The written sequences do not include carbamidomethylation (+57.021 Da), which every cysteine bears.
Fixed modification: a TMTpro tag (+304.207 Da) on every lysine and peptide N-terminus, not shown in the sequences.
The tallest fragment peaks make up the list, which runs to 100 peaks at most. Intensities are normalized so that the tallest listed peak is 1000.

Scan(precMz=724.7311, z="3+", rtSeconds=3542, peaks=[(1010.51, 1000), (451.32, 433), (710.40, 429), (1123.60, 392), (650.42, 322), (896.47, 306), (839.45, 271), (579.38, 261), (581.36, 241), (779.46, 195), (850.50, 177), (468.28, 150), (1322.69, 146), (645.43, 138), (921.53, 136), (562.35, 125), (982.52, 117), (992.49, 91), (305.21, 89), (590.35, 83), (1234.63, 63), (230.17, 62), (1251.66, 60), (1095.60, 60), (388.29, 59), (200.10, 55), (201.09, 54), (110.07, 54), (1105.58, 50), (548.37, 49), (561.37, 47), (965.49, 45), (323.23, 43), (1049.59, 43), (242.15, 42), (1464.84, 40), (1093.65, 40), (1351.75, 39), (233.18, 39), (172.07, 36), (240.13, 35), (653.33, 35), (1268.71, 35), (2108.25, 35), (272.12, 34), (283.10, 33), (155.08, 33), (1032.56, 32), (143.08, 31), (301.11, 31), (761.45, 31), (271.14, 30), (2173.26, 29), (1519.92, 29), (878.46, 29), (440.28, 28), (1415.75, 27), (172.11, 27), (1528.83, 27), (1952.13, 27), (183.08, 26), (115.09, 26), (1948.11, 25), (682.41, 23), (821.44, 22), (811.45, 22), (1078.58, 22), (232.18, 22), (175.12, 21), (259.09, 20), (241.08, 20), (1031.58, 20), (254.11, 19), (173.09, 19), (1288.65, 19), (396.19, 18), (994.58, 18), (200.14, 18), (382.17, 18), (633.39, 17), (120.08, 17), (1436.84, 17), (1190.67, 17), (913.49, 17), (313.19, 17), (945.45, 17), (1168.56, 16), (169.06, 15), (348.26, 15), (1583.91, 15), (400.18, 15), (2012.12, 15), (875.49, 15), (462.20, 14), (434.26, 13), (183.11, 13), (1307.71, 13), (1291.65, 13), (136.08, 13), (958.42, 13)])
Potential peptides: {"YLEEGNIQAAEAQK": 0.99}
Modified residues: only the fixed ones; Calculated mass: 2171.1719 Da; Matched intensity: 81%; From protein: Oxysterol-binding protein (Osbpl7, A0ABK0L2K0); Position in protein: 762-775; Protein's organism: Rattus norvegicus; Order taken from the database: none
Assigned peaks: 115.09 internal-AA-CO, 136.08 Imm-Y, 143.08 internal-AA, 172.07 internal-GN, 172.11 internal-QA-CO, 173.09 internal-AE-CO, 183.08 internal-AE-H2O, 200.10 internal-QA, 201.09 internal-AE, 241.08 internal-EE-H2O, 242.15 internal-IQ, 254.11 internal-AAE-H2O, 259.09 internal-EE, 271.14 internal-QAA, 272.12 internal-AAE, 283.10 internal-EGN-H2O, 301.11 internal-EGN, 305.21 tag ion, 313.19 internal-IQA, 400.18 internal-QAAE, 440.28 a1, 451.32 y1, 468.28 b1, 561.37 y2-H2O, 562.35 y2-NH3, 579.38 y2, 581.36 b2, 633.39 y3-NH3, 650.42 y3, 682.41 a3, 710.40 b3, 761.45 y4-H2O, 779.46 y4, 811.45 a4, 821.44 b4-H2O, 839.45 b4, 850.50 y5, 878.46 b5-H2O, 896.47 b5, 921.53 y6, 982.52 a6, 992.49 b6-H2O, 1010.51 b6, 1031.58 y7-H2O, 1032.56 y7-NH3, 1049.59 y7, 1095.60 a7, 1105.58 b7-H2O, 1123.60 b7, 1234.63 b8-NH3, 1251.66 b8, 1322.69 b9

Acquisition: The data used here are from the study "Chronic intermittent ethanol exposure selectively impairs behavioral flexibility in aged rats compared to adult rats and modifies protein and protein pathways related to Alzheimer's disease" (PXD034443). The sample was prepared from Rattus norvegicus. Recorded for this sample: material: hippocampus; time: aged (70 weeks old at start); tmt mix: ethanol gavage and water gavage rats; fraction: 18. Proteins were cut into peptides with trypsin. Recorded on Q Exactive HF.